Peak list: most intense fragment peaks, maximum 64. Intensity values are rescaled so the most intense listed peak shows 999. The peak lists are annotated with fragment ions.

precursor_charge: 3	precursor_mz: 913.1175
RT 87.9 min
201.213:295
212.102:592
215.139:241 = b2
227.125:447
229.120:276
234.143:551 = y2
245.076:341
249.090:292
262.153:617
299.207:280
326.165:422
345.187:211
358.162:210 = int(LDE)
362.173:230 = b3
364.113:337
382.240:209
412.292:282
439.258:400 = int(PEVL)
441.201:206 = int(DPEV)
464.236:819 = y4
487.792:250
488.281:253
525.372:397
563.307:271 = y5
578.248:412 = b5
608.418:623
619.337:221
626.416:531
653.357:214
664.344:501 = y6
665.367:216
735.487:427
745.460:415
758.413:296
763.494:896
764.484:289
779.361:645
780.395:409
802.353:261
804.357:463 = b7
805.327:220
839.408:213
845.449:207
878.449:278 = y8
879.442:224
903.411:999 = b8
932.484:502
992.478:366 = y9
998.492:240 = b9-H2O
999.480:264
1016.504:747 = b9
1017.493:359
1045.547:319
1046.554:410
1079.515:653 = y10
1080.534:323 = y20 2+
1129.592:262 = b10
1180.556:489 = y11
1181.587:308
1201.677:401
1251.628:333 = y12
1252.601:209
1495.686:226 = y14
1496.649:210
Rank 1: TLM[Oxidation]TDPEVLILDEATSNVDTVTESK [0.99]
Theoretical neutral mass: 2736.3263 Da | Explained intensity: 38% | Cleavages seen: 17 of 24 | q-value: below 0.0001 | Protein: ABC transporter, ATP-binding/permease protein (SP_2073, A0A0H2US37) | Location: 499-523 | Precursor neutral mass: 2736.331 Da

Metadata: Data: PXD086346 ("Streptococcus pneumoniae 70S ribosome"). Sample species: Streptococcus pneumoniae TIGR4. Sample details: strain: TIGR4; material: purified 70S ribosome; extract: in-gel trypsin digest, three gel slices. For digestion, trypsin was used. Acquired on Q Exactive HF.